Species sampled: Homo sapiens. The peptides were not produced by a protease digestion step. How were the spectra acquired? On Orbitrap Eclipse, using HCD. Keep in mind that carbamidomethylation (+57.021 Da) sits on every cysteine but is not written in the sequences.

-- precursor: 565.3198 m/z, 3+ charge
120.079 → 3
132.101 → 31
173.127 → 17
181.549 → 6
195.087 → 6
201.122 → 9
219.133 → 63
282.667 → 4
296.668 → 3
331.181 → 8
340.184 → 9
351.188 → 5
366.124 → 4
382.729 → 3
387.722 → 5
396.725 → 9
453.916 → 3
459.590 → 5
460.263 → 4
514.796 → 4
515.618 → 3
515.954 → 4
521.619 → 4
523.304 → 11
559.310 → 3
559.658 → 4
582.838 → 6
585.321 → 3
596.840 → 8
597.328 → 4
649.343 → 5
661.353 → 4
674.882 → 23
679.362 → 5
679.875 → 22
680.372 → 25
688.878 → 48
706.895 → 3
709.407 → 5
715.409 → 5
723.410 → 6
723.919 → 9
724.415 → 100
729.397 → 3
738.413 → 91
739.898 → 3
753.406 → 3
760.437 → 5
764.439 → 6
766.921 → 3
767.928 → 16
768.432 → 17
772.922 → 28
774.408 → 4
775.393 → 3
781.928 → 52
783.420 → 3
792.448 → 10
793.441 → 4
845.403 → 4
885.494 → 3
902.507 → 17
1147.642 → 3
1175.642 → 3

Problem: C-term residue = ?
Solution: L/I, that is, leucine or isoleucine.

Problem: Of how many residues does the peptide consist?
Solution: A total of 15 residues.

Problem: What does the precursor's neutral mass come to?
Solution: Multiplying (m/z − 1.00728) by 3 gives a neutral mass of 1692.938 Da.

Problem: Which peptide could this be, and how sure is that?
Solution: GHRQLSLPRFPSVSL, probability 0.99

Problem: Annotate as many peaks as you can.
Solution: 120.08 is F immonium, 132.10 is y1, 195.09 is b2, 201.12 is y2-H2O, 219.13 is y2, 296.67 is b5++, 331.18 is b6-H2O++, 340.18 is b6++, 351.19 is b3, 387.72 is b7-H2O++, 396.73 is b7++, 523.30 is b9++, 559.31 is precursor-H2O+++, 596.84 is b10++, 661.35 is b6-H2O, 679.36 is b6, 679.88 is b12-H2O++, 680.37 is b12-NH3++, 688.88 is b12++, 738.41 is b13++, 772.92 is b14-H2O++, 781.93 is b14++, 792.45 is b7, 902.51 is y8, 1175.64 is b10-NH3